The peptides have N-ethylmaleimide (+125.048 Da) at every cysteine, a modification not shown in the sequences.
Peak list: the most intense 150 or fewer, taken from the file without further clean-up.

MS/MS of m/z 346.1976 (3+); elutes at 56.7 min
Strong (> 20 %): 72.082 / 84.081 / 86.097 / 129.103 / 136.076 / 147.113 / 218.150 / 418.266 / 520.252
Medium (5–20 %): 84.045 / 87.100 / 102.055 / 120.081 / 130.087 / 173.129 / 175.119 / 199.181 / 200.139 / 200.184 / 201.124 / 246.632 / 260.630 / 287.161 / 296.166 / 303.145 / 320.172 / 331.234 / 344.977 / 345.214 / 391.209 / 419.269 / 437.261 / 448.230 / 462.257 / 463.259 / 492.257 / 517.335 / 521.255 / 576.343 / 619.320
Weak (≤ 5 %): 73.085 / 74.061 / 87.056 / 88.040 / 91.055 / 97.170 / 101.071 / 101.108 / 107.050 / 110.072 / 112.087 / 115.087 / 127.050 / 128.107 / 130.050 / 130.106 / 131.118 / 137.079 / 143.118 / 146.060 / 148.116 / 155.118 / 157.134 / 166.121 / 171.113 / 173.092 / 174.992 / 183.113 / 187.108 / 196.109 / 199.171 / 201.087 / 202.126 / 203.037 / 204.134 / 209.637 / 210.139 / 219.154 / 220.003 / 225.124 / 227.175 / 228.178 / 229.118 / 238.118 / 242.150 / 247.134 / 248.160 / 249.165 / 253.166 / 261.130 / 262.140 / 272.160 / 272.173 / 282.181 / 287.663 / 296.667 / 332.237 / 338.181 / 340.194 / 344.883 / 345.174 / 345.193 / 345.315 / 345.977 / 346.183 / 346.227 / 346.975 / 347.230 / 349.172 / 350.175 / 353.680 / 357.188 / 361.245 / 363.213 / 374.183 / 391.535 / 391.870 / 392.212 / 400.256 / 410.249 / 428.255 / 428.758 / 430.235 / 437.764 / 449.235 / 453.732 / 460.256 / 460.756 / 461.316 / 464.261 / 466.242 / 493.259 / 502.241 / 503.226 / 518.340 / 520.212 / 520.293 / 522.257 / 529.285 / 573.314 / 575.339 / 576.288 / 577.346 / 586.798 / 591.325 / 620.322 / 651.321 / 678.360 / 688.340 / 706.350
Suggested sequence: YRAEVSLAK (99%)
PTMs: none
Molecular formula: C46H77N13O14
Error: -0.3 ppm
Intensity explained: 70%
Cleavages seen: 8 of 8
Protein match: Alanine--tRNA ligase, mitochondrial (AlaRS-m, Q9VRJ1)
Annotation: 147.113 (y1), 74.061 (y1^2), 218.150 (y2), 331.234 (y3), 166.121 (y3^2), 418.266 (y4), 209.637 (y4^2), 517.335 (y5), 437.261 (y8^2), 320.172 (b2), 391.209 (b3), 196.109 (b3^2), 520.252 (b4), 260.630 (b4^2), 619.320 (b5), 706.350 (b6), 353.680 (b6^2), 129.103 (y1-H2O), 130.087 (y1-NH3), 200.139 (y2-H2O), 201.124 (y2-NH3), 400.256 (y4-H2O), 428.255 (y8-H2O^2), 303.145 (b2-NH3), 374.183 (b3-NH3), 502.241 (b4-H2O), 503.226 (b4-NH3), 688.340 (b6-H2O), 363.213 (a3), 492.257 (a4), 591.325 (a5), 678.360 (a6), 340.194 (precursor-H2O^3), 173.092 (int AE-CO), 187.108 (int VS), 201.087 (int AE), 229.118 (int EV), 272.160 (int SLA), 357.188 (int RAE), 72.082 (immonium V), 84.045 (immonium E-H2O), 84.081 (immonium K-NH3), 86.097 (immonium L/I), 101.108 (immonium K), 102.055 (immonium E), 112.087 (immonium R-NH3), 136.076 (immonium Y), 73.085 (immonium V iso1), 87.100 (immonium L/I iso1), 130.106 (y1-H2O iso1), 137.079 (immonium Y iso1), 148.116 (y1 iso1), 202.126 (y2-NH3 iso1), 210.139 (y4^2 iso1), 219.154 (y2 iso1), 261.130 (b4^2 iso1), 332.237 (y3 iso1), 392.212 (b3 iso1), 419.269 (y4 iso1), 437.764 (y8^2 iso1), 493.259 (a4 iso1), 518.340 (y5 iso1), 521.255 (b4 iso1), 522.257 (b4 iso2), 620.322 (b5 iso1)

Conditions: Origin (species): Drosophila melanogaster. Sample details: strain: S2R+; material: cells; genotype: control knockdown (lacZ dsRNA). Enzyme: trypsin. MS instrument: Q Exactive Plus | fragmentation: HCD.